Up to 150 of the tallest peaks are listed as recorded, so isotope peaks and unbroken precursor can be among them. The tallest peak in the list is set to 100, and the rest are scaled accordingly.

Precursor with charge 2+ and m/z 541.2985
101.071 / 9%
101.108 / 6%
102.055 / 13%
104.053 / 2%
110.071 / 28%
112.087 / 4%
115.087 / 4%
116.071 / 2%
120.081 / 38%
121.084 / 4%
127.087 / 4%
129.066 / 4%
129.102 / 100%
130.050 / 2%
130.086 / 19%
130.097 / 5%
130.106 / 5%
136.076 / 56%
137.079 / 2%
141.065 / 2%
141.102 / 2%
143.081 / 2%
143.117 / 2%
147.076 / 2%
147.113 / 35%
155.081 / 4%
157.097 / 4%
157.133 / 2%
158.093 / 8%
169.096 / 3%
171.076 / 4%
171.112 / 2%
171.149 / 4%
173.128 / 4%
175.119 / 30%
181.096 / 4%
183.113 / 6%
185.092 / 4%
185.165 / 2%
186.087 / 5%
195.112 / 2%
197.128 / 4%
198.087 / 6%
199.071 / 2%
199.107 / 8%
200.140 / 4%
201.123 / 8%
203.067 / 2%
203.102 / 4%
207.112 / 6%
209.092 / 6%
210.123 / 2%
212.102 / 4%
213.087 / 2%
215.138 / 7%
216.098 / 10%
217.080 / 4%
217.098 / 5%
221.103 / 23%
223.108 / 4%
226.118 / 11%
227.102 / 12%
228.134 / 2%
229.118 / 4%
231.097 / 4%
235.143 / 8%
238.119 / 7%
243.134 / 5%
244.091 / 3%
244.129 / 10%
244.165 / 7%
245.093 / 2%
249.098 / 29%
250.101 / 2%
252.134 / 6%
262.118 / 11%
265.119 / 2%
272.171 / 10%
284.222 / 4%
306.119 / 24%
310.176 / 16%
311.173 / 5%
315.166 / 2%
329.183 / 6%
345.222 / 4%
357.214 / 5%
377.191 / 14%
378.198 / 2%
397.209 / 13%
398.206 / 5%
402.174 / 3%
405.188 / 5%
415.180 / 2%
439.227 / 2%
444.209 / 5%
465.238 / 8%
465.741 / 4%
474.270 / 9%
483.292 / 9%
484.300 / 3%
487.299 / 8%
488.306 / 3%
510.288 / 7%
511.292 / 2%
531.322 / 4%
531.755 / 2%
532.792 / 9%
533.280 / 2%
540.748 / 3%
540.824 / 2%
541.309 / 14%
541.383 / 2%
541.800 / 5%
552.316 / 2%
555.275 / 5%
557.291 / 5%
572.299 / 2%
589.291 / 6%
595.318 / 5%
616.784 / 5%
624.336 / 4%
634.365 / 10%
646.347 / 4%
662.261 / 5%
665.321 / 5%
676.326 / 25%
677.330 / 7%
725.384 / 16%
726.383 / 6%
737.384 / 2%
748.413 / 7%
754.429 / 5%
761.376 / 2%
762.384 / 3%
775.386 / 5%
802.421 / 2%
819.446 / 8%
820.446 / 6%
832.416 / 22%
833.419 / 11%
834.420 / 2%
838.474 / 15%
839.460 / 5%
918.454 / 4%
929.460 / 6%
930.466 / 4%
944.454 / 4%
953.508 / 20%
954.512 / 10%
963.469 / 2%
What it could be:
1. KDITNLSYK (confidence 99%)
Mods: none | Elemental formula: C48H80N12O16 | Calculated mass: 1080.5815 Da | Backbone bonds with an ion: 8 of 8 | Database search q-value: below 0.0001 | Residues whose order the peaks leave open: none
Assigned peaks: [(147.113, "y(1)"), (310.176, "y(2)"), (397.209, "y(3)"), (510.288, "y(4)"), (624.336, "y(5)"), (725.384, "y(6)"), (838.474, "y(7)"), (953.508, "y(8)"), (244.129, "b(2)"), (357.214, "b(3)"), (572.299, "b(5)"), (129.102, "y(1)-H2O"), (130.086, "y(1)-NH3"), (226.118, "b(2)-H2O"), (227.102, "b(2)-NH3"), (555.275, "b(5)-NH3"), (918.454, "b(8)-NH3"), (101.108, "a(1)"), (532.792, "precursor-NH3++"), (311.173, "internal ITN-H2O"), (315.166, "internal NLS"), (329.183, "internal ITN"), (444.209, "internal DITN"), (136.076, "imm(Y)"), (137.079, "imm(Y) isotope"), (511.292, "y(4) isotope"), (726.383, "y(6) isotope"), (954.512, "y(8) isotope")]

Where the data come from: Organism of origin: Drosophila melanogaster. Protease used: trypsin. How were the spectra acquired? On Q Exactive, using HCD.